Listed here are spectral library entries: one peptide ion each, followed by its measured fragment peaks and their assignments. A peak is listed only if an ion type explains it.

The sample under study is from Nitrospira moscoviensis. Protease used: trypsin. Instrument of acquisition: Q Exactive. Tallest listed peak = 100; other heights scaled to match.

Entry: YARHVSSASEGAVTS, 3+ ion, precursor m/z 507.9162
106.050:51 = y1+
110.072:28 = imm(H)
131.082:5 = internal-SA-CO
136.076:40 = imm(Y)
159.077:10 = internal-SA
173.129:5 = internal-VT-CO
187.071:7 = internal-EG
189.087:52 = y2-H2O+
199.072:7 = internal-SE-H2O
201.124:18 = internal-VT
207.098:100 = y2+
217.083:8 = internal-SE
256.094:14 = internal-SEG-H2O
272.161:5 = internal-AVT
274.104:53 = internal-SEG
288.155:5 = y3-H2O+
345.141:11 = internal-ASEG
357.687:12 = b6++
391.208:13 = b3+
392.199:13 = b7-H2O++
401.205:12 = b7++
427.717:15 = b8-H2O++
436.722:21 = b8++
471.234:28 = b9-H2O++
480.238:21 = b9++
528.269:25 = b4+
535.756:16 = b10-H2O++
544.761:10 = b10++
545.261:11 = y6-H2O+
564.266:17 = b11-H2O++
573.271:72 = b11++
599.342:10 = a5+
599.781:5 = b12-H2O++
608.790:17 = b12++
627.337:28 = b5+
714.372:12 = b6+
801.401:9 = b7+
844.446:11 = a8+
872.439:36 = b8+
941.450:5 = b9-H2O+
1145.530:13 = b11+
1188.579:17 = a12+
1216.569:16 = b12+
P(correct): 0.99

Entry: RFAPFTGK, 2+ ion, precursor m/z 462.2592
70.066:37 = imm(P)
74.061:16 = imm(T)
84.082:100 = imm(K-NH3)
101.108:5 = imm(K)
112.088:4 = imm(R-NH3)
120.081:10 = imm(F)
129.103:61 = y1-H2O+
130.087:27 = y1-NH3+
147.113:36 = y1+
186.124:7 = y2-H2O+
187.109:4 = y2-NH3+
204.135:17 = y2+
236.638:3 = b4++
305.183:7 = y3+
375.214:15 = b3+
591.343:8 = a5+
619.336:8 = b5+
702.370:2 = b6-H2O+
749.401:2 = y7-H2O+
P(correct): 0.99

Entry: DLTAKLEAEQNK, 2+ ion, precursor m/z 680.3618
101.072:12 = imm(Q)
102.056:4 = imm(E)
129.103:100 = y1-H2O+
130.087:12 = y1-NH3+
145.097:5 = internal-TA-CO
147.113:15 = y1+
155.082:4 = internal-TA-H2O
173.093:5 = internal-TA
200.139:17 = internal-AK
201.087:6 = internal-EA
201.124:80 = a2+
229.119:37 = b2+
244.129:8 = y2-NH3+
261.155:20 = y2+
301.188:4 = internal-TAK
312.156:24 = b3-H2O+
330.168:17 = b3+
371.205:9 = y3-H2O+
372.187:11 = y3-NH3+
383.192:9 = b4-H2O+
389.211:4 = y3+
401.204:7 = b4+
414.270:5 = internal-LTAK
442.264:4 = internal-AKLE
500.246:4 = y4-H2O+
518.261:5 = y4+
557.302:4 = y10-H2O++
589.292:12 = y5+
642.377:9 = b6+
718.343:17 = y6+
813.408:4 = y7-H2O+
831.427:24 = y7+
942.487:5 = y8-NH3+
959.498:11 = y8+
1030.537:8 = y9+
1131.584:7 = y10+
P(correct): 0.99

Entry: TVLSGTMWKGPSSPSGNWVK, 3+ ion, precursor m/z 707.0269
147.113:14 = y1+
159.092:25 = imm(W)
173.129:100 = a2+
185.165:18 = internal-VL-CO
186.124:4 = internal-KG
201.124:47 = b2+
213.160:5 = internal-VL
228.099:3 = internal-SGT-H2O
246.109:5 = internal-SGT
246.181:6 = y2+
286.153:3 = internal-WV
315.182:9 = internal-WK
603.329:4 = y5+
622.330:6 = y12++
787.410:11 = y7+
874.449:5 = y8+
903.446:5 = y17++
1058.530:10 = y10+
1098.527:4 = y11-NH3+
1115.549:26 = y11+
1243.642:9 = y12+
P(correct): 0.99

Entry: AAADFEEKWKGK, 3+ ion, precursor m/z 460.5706
102.056:17 = imm(E)
115.087:90 = a2+
120.081:63 = imm(F)
129.103:100 = y1-H2O+
130.087:23 = y1-NH3+
143.082:52 = b2+
147.113:33 = y1+
159.077:17 = internal-AD-CO
186.124:9 = a3+
187.072:17 = internal-AD
187.109:9 = y2-NH3+
204.135:37 = y2+
235.108:18 = internal-DF-CO
240.135:11 = internal-EK-H2O
249.124:9 = internal-FE-CO
258.109:10 = internal-AAD
258.146:9 = internal-EK
263.104:7 = internal-DF
277.120:8 = internal-FE
315.180:6 = internal-KW
332.229:11 = y3+
518.311:13 = y4+
526.287:10 = y8++
583.799:6 = y9++
619.314:7 = y10++
646.406:10 = y5+
757.434:6 = y6-H2O+
775.444:11 = y6+
904.495:10 = y7+
1051.546:5 = y8+
P(correct): 0.99